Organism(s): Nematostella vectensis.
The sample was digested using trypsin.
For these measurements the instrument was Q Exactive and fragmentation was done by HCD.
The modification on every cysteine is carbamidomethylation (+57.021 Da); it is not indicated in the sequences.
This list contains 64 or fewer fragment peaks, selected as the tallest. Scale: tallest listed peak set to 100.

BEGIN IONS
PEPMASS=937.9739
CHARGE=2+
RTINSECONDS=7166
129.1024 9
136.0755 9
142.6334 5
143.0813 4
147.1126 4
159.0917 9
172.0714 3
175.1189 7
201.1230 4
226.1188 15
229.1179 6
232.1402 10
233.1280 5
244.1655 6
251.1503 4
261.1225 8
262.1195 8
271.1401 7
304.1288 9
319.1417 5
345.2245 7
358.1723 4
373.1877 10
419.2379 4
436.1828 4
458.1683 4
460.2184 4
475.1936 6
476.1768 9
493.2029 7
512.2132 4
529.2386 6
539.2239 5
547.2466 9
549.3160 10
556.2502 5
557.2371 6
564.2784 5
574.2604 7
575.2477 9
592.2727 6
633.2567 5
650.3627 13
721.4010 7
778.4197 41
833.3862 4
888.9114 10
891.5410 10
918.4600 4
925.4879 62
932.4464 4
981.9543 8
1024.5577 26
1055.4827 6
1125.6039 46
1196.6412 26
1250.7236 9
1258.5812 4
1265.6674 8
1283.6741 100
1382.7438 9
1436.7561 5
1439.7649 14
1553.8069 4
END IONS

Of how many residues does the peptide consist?
A total of 19 residues.

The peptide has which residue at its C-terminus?
R, that is, arginine.

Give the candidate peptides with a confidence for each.
SSFNGVSATVFGATGFLGR
Confidence in the match: 99%

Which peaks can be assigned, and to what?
{"175.1189": "y1", "232.1402": "y2", "345.2245": "y3", "549.3160": "y5", "650.3627": "y6", "721.4010": "y7", "778.4197": "y8", "925.4879": "y9", "1024.5577": "y10", "1125.6039": "y11", "1196.6412": "y12", "1283.6741": "y13", "1382.7438": "y14", "1439.7649": "y15", "1553.8069": "y16", "436.1828": "b4", "493.2029": "b5", "592.2727": "b6", "1265.6674": "y13-H2O", "304.1288": "b3-H2O", "475.1936": "b5-H2O", "476.1768": "b5-NH3", "574.2604": "b6-H2O", "575.2477": "b6-NH3", "833.3862": "b9-H2O", "932.4464": "b10-H2O", "564.2784": "a6", "172.0714": "int(NG)", "201.1230": "int(TV)", "262.1195": "int(FN)", "271.1401": "int(NGV)", "319.1417": "int(FNG)", "358.1723": "int(NGVS)"}

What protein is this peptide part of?
NADH dehydrogenase [ubiquinone] 1 alpha subcomplex subunit 9, mitochondrial (NEMVEDRAFT_v1g246453, A7SNV3), residues 41 to 59.